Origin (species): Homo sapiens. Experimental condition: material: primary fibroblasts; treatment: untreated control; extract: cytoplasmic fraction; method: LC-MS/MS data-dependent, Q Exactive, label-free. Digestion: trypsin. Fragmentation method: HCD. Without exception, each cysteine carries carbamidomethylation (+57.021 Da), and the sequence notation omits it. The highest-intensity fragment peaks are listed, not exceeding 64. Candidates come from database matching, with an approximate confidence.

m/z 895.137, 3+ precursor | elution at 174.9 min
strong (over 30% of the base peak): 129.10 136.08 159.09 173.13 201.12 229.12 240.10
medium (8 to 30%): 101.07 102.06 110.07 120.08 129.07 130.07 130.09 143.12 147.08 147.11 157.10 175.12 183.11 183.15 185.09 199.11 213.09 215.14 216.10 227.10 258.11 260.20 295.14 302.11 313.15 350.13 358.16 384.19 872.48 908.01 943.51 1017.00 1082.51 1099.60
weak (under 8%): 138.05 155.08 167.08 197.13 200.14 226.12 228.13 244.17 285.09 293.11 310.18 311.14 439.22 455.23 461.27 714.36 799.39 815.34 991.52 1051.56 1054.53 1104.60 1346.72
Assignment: DLEQPSQAAGINLEIIRSEASSNLK, probability 99%
PTMs: none | Chemical formula: C113H191N33O42 | Calculated mass: 2682.3824 Da | Share of listed intensity explained: 43% | Measured neutral mass: 2682.389 Da
Labelled peaks:
201.12	a2
129.10	y1-18
229.12	b2
358.16	b3
101.07	immonium Q
147.11	y1
130.09	y1-17
908.01	y17^2+
313.15	QPS internal
102.06	immonium E
872.48	y16^2+
943.51	y18^2+
295.14	QPS-18 internal
384.19	PSQA internal
260.20	y2
1346.72	y12
310.18	y6^2+
455.23	PSQAA internal
461.27	y4
991.52	y9
1104.60	y10